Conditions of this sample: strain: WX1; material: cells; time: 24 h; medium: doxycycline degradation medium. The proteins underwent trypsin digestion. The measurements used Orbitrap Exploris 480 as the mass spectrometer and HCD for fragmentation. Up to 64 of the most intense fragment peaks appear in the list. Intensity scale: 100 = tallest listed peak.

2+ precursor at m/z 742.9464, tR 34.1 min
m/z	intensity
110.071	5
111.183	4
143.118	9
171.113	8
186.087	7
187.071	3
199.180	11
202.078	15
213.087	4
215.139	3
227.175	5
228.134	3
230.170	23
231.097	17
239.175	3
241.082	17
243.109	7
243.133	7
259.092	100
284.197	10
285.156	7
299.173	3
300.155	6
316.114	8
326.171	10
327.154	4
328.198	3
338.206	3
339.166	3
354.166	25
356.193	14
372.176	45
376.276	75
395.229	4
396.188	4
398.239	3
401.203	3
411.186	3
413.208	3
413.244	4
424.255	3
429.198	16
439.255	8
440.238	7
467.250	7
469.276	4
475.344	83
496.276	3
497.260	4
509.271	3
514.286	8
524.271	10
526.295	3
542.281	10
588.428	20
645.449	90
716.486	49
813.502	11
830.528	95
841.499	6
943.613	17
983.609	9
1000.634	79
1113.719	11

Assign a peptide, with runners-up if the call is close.
EELIGINAGIVK(+229.16) (confident, 99%)

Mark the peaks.
143.118: IG-28 internal, 171.113: IG internal, 186.087: NA internal, 199.180: LI-28 internal, 215.139: EL-28 internal, 227.175: LI internal, 228.134: IN internal, 230.170: tag ion, 231.097: a(2), 241.082: b(2)-18, 243.109: NAG internal, 243.133: EL internal, 259.092: b(2), 284.197: LIG internal, 285.156: GIN internal, 299.173: INA internal, 354.166: b(3)-18, 356.193: GINA internal, 372.176: b(3), 376.276: y(1), 398.239: IGIN internal, 467.250: b(4)-18, 475.344: y(2), 514.286: a(5), 524.271: b(5)-18, 542.281: b(5), 588.428: y(3), 645.449: y(4), 716.486: y(5), 813.502: y(6)-17, 830.528: y(6), 943.613: y(7), 983.609: y(8)-17, 1000.634: y(8), 1113.719: y(9)

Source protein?
Malate dehydrogenase (EG352_09885, A0A1Z3W3L9, Chryseobacterium indologenes), residues 89 to 100; it is shared, with other genes numbering 3.

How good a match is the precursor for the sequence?
Since the calculated m/z is 742.9479, the error works out to -2.0 ppm.

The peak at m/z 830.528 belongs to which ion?
m/z 830.528 represents y(6), namely the last 6 residues (NAGIVK), charge 1+.

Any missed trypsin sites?
None were missed.